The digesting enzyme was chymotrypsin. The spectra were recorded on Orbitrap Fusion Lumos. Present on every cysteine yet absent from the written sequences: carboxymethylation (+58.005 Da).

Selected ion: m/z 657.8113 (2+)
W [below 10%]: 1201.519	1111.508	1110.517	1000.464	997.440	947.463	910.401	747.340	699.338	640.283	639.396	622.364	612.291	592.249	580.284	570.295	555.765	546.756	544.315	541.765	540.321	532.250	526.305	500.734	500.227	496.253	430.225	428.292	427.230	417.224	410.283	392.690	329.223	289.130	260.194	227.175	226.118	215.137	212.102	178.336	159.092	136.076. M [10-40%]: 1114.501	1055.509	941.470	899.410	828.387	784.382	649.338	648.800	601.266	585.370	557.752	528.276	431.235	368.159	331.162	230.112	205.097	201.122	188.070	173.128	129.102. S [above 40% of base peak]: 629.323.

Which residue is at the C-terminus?
Tryptophan, W.

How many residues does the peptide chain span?
10 residues.

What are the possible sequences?
LSNTNCKKYW
Conf.: very strong

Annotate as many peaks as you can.
imm(Y): 136.076
imm(W): 159.092
a(2): 173.128
b(2): 201.122
y(1): 205.097
y(2): 368.159
y(3): 496.253
y(7)++: 500.734
int. NCKK: 532.250
b(9)-H2O++: 546.756
b(9)++: 555.765
y(8)++: 557.752
y(9)++: 601.266
prec-H2O++: 648.800
y(6): 899.410
b(8): 947.463
y(7): 1000.464
b(9): 1110.517
y(8): 1114.501
y(9): 1201.519

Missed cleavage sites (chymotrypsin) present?
2, on the C-terminal side of L1 and Y9.

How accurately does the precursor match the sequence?
From the calculated m/z, 657.8110, an error of +0.5 ppm follows.